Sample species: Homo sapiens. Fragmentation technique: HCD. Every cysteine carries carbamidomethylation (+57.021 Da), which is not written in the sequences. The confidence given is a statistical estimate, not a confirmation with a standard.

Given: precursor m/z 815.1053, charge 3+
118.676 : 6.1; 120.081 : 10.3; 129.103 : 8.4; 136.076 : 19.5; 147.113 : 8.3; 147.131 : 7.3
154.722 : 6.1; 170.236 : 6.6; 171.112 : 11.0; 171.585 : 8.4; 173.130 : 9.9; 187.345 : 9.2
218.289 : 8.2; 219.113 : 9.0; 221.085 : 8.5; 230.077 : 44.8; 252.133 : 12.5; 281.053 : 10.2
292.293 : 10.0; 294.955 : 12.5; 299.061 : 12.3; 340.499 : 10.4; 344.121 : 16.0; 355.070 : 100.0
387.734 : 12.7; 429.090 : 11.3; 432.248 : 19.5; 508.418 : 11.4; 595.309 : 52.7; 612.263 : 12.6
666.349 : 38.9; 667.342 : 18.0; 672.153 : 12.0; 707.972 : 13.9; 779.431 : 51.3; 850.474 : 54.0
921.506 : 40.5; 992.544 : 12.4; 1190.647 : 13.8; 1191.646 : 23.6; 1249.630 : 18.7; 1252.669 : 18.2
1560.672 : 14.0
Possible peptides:
1. [Acetyl]-AGLNVMRIINEPTAAAIAYGLDK (prob. 90%)
PTMs: acetylation on the N-terminus | Chemical formula: C108H179N29O33S | Theoretical neutral mass: 2442.2941 Da | Precursor mass error: -0.0 ppm | Explained intensity: 41% | Backbone bonds with an ion: 9 of 22 | Protein's organism: Homo sapiens
What each peak is:
* 147.113 = y1
* 432.248 = y4
* 595.309 = y5
* 666.349 = y6
* 779.431 = y7
* 850.474 = y8
* 921.506 = y9
* 992.544 = y10
* 1190.647 = y12
* 129.103 = y1-H2O
* 171.112 = int. GL
* 136.076 = immonium Y